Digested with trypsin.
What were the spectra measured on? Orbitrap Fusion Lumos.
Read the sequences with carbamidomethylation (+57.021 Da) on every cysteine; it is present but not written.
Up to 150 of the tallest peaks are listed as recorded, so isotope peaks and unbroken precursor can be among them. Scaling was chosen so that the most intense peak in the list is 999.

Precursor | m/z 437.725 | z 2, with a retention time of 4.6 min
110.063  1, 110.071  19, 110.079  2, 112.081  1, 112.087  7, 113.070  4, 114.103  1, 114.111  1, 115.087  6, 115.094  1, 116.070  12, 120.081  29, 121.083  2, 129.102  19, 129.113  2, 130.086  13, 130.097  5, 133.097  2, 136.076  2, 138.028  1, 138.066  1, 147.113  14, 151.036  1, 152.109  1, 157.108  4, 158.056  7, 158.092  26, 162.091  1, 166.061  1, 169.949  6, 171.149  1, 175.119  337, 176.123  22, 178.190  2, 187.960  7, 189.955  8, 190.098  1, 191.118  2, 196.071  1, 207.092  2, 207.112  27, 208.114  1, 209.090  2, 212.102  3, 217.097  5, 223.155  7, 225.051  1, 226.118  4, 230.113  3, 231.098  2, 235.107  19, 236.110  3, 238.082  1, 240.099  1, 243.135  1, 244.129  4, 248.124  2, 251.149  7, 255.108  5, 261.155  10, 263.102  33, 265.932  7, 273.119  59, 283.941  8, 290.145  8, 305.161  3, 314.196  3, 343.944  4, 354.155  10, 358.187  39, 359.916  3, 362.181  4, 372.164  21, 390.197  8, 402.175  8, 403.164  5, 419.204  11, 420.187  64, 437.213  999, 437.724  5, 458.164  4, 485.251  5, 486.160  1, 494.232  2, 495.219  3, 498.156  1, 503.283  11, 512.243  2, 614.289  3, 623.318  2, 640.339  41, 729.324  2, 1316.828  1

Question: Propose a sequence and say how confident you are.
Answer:
1. SFHIENK	almost certain

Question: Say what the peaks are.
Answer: immonium H (110.071), immonium F (120.081), immonium F M+1 (121.083), y1-H2O+ (129.102), y1-NH3+ (130.086), y1+ (147.113), a2+ (207.112), a2+ M+1 (208.114), b2-H2O+ (217.097), b2+ (235.107), b2+ M+1 (236.110), y2-NH3+ (244.129), y2+ (261.155), b3-H2O+ (354.155), b3+ (372.164), y3+ (390.197), prec++ (437.724), b4+ (485.251), int(HIEN) (494.232), y4+ (503.283), b5+ (614.289), y5-NH3+ (623.318), y5+ (640.339)